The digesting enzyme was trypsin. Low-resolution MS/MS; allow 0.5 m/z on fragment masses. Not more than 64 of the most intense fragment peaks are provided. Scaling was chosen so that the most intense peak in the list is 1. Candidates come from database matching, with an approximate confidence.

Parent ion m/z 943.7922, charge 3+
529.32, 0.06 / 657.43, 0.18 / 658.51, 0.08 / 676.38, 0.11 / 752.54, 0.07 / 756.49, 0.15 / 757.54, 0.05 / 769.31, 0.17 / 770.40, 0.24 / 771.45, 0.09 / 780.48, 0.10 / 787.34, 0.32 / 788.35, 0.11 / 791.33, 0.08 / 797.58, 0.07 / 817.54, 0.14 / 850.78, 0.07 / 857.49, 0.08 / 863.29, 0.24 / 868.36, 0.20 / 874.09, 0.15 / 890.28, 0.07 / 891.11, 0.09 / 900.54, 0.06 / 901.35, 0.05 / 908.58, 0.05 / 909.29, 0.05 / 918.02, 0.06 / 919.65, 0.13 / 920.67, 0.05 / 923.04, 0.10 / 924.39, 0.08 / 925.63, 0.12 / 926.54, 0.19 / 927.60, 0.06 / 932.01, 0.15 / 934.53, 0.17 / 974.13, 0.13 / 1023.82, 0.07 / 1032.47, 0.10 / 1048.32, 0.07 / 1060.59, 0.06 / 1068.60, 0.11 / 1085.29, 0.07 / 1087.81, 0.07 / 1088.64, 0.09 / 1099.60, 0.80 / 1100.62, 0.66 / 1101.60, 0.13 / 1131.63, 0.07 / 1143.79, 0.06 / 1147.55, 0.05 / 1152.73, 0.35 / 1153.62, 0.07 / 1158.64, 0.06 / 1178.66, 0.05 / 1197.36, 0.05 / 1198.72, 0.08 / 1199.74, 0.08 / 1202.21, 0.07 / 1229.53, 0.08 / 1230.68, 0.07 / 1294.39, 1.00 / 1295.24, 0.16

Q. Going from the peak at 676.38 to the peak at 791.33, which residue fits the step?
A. The difference is 114.95, which corresponds to aspartate (D), residue mass 115.03.

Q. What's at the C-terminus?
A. Arginine, symbol R.

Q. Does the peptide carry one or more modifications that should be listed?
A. No, there is none to report.

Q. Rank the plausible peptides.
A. QNPSVEEVTVIGDKDADIQDAWFPR [almost certain, 99%]

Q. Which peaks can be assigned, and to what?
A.
| m/z | ion |
|---|---|
| 676.38 | y5 |
| 791.33 | y6 |
| 817.54 | y14^2 |
| 863.29 | y23^3 |
| 874.09 | y15^2 |
| 919.65 | y7 |
| 920.67 | y7 isotope |
| 974.13 | y17^2 |
| 1032.47 | y8 |
| 1068.60 | b20-H2O^2 |
| 1147.55 | y9 |
| 1152.73 | y20^2 |
| 1178.66 | b11-H2O |
| 1202.21 | y21^2 |
| 1294.39 | y23^2 |

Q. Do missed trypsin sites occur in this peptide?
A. No cut occurred after K14, so the count is 1.

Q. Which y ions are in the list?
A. y5, y6, y7, y8, y9, y14, y15, y17, y20, y21 and y23.